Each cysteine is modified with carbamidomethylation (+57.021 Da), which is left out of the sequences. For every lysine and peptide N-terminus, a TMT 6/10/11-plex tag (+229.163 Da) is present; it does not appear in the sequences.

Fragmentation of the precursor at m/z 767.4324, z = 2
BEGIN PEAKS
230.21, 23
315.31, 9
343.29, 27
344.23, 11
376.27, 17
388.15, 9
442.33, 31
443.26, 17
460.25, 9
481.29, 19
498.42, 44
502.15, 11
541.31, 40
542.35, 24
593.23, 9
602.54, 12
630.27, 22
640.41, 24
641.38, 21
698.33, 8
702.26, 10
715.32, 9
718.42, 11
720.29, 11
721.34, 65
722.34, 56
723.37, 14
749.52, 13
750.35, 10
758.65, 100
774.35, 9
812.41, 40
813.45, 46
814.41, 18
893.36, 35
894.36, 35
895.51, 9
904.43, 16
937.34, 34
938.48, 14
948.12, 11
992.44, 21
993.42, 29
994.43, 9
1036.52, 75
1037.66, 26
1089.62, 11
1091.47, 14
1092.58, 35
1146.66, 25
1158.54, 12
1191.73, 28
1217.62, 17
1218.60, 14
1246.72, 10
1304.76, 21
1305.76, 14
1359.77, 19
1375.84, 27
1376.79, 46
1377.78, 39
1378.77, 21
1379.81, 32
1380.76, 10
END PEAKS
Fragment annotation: 498.42: y4+, 904.43: y8+, 1089.62: y10+ +GQ, 1146.66: y11+ +G, 1217.62: y12+ +A, 388.15: b2+ +SA, 502.15: b4+ +GG, 630.27: b5+ +Q, 774.35: b7+ +GS, 937.34: b8+ +Y, 1036.52: b9+ +V, 1246.72: b11+ +PL, 1359.77: b12+ +L, 481.29: y4-NH3+, 758.65: precursor-H2O++, 938.48: b8+ M+1, 1037.66: b9+ M+1, 1218.60: y12+ M+1
Match: SAGGQGSYVPLLR
Estimated confidence: 0.99
Modified residues: only the fixed ones
Elemental formula: C65[13C]4H113N18[15N]O20
Theoretical neutral mass: 1532.8514 Da
Mass error: -0.7 ppm
Matched intensity: 32%
Bonds covered: 10 of 12
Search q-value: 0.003
Taxon: Homo sapiens
Neutral mass: 1532.850 Da
Termini: one end was not made by the enzyme

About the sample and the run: Source organism: Homo sapiens. The sample: material: cells (streptavidin-enriched proximity-labeled proteins); genotype: doxycycline-inducible AT1R-APEX overexpression; extract: biotin-streptavidin enrichment; method: TMT multiplexed labeling, Orbitrap. Digestion of the proteins employed trypsin. Fragmented by CID. Low-resolution MS/MS; allow 0.5 m/z on fragment masses.